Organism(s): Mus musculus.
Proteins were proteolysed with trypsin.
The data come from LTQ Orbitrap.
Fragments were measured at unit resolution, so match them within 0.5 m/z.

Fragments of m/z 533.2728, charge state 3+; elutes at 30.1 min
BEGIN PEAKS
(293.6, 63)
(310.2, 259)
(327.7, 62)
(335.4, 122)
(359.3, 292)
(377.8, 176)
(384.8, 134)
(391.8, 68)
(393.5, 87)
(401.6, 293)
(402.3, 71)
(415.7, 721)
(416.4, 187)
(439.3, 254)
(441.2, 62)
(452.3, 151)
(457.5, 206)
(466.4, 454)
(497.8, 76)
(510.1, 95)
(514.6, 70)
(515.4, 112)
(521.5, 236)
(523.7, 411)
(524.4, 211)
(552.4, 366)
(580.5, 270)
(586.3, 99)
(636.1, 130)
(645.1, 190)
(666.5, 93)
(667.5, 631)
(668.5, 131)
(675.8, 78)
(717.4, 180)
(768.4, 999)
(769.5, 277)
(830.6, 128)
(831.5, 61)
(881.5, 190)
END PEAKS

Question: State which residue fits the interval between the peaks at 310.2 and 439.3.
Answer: Taking the difference yields 129.1, in agreement with glutamate (E), residue mass 129.0.

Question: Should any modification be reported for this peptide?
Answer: Yes. Reportable: a heavy SILAC label on K2 and a heavy SILAC label on R13.

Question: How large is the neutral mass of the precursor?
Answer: Neutral mass: 1596.797 Da; formula: (m/z − 1.00728) × 3.

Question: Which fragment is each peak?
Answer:
310.2 → y2 +ER[Label:13C(6)]
439.3 → y3 +E
552.4 → y4 +L
667.5 → y5 +D
768.4 → y6 +T
384.8 → y6++
881.5 → y7 +I
441.2 → y7++
675.8 → y11++
586.3 → b5
293.6 → b5++
717.4 → b6 +M
359.3 → b6++
830.6 → b7 +I
415.7 → b7++
466.4 → b8++ +T
523.7 → b9++ +D
580.5 → b10++ +L
645.1 → b11++ +E
497.8 → y8-H2O++
666.5 → y11-H2O++
457.5 → b8-H2O++
636.1 → b11-H2O++
668.5 → y5 iso1
769.5 → y6 iso1
831.5 → b7 iso1

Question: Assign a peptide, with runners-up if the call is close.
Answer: NK[Label:13C(6)]HEAMITDLEER[Label:13C(6)]
Conf.: firm